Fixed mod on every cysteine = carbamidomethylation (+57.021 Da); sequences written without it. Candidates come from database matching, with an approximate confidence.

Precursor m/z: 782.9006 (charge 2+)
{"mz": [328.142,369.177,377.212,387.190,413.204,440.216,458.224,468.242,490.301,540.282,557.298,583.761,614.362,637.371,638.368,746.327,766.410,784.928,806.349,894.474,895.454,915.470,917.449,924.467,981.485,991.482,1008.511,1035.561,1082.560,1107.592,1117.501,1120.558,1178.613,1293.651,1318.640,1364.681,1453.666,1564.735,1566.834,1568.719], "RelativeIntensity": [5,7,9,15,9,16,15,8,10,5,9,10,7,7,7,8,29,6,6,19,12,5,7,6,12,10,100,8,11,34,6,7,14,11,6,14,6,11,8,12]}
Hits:
  SLADAVNQEFLTTR (0.99)
Mods: none; Precursor error: -1.7 ppm; Intensity explained: 63%; Protein match: Desmin (DES, P17661); Protein positions: 92-105; Measured neutral mass: 1563.787 Da; Specificity: one end was not made by the enzyme
Fragment matches:
369.177 b4-H2O
377.212 y3
387.190 b4
440.216 b5-H2O
458.224 b5
490.301 y4
557.298 b6
637.371 y5
766.410 y6
894.474 y7
991.482 y8-NH3
1008.511 y8
1107.592 y9
1178.613 y10
1293.651 y11
1364.681 y12

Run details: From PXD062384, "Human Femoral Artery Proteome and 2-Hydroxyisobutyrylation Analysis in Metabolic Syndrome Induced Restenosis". Sample species: Homo sapiens. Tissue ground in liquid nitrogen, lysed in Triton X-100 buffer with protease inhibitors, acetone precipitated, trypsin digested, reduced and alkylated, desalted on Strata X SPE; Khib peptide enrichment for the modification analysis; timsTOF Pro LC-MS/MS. Protease: trypsin. Spectrometer: timsTOF Pro. The software merged each recognised isotope cluster into one peak at charge 1.